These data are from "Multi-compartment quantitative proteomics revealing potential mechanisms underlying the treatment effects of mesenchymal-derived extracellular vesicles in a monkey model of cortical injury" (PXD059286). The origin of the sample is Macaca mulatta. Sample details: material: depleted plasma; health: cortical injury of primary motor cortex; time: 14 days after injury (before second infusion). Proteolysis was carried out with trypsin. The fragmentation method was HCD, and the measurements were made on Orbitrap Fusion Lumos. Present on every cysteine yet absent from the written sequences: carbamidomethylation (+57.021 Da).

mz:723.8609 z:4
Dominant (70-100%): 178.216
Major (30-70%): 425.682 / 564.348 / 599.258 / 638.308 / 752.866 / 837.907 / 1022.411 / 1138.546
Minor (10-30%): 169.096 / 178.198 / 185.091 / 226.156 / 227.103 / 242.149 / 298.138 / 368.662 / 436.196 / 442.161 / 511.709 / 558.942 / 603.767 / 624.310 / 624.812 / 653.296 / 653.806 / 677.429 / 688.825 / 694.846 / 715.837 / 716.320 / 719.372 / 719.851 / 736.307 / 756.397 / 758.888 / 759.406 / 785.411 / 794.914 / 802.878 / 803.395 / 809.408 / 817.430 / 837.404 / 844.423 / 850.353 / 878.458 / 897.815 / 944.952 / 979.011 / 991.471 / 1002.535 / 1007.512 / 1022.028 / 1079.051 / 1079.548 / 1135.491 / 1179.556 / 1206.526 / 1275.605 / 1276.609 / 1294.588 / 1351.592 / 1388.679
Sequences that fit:
#1 SSTSPDRIFFHLKAVALGDGGHYTCR [0.75]
Ion assignments:
mz,ion
185.091,SP internal
242.149,AVA internal
368.662,y5²⁺
425.682,y7²⁺
436.196,y3
511.709,y9²⁺
599.258,y4
603.767,y11²⁺
638.308,b11²⁺
653.296,y12²⁺
688.825,y13²⁺
694.846,b12²⁺
736.307,y5
752.866,y14²⁺
758.888,b13²⁺
785.411,b14-H2O²⁺
809.408,y15²⁺
844.423,b8
850.353,y7
991.471,b9
1022.028,b19²⁺
1022.411,y9
1079.051,b21²⁺
1079.548,b21²⁺+i
1135.491,y10
1138.546,b10
1206.526,y11
1275.605,b11
1276.609,b11+i
1388.679,b12